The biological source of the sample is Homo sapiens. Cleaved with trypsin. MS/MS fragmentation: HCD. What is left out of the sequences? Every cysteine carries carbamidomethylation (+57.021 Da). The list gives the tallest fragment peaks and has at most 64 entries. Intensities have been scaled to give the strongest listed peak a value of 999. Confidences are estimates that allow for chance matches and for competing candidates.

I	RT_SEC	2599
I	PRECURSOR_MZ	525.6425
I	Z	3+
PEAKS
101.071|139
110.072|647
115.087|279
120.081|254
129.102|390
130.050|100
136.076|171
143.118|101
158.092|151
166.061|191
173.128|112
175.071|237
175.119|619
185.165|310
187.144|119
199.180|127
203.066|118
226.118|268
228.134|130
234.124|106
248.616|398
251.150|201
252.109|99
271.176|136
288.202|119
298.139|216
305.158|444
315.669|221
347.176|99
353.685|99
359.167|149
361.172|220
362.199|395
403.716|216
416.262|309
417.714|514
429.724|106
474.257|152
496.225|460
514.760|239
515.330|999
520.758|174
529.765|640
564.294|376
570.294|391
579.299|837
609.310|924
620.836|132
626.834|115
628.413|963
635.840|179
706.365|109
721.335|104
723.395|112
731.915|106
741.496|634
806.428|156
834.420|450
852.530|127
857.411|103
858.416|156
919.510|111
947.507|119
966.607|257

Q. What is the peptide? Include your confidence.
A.
- IHRSDPQLIVQLR: 0.99

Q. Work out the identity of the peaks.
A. imm. Q 101.071, imm. H 110.072, y1-NH3 158.092, internal-SD-CO 175.071, y1 175.119, internal-SD 203.066, internal-PQ 226.118, internal-VQ 228.134, b2 251.150, y2-NH3 271.176, y2 288.202, b5^2 305.158, b6^2 353.685, internal-RSD 359.167, y3 416.262, b7^2 417.714, b8^2 474.257, internal-HRSD 496.225, y4 515.330, b5 609.310, y5 628.413, b6 706.365, y6 741.496, a7 806.428, b7 834.420, y7-NH3 852.530, a8 919.510, b8 947.507, y8 966.607

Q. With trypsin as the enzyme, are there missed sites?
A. 1 missed: after R3.

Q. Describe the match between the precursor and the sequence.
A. Calculated m/z 525.6424 implies an error of +0.3 ppm.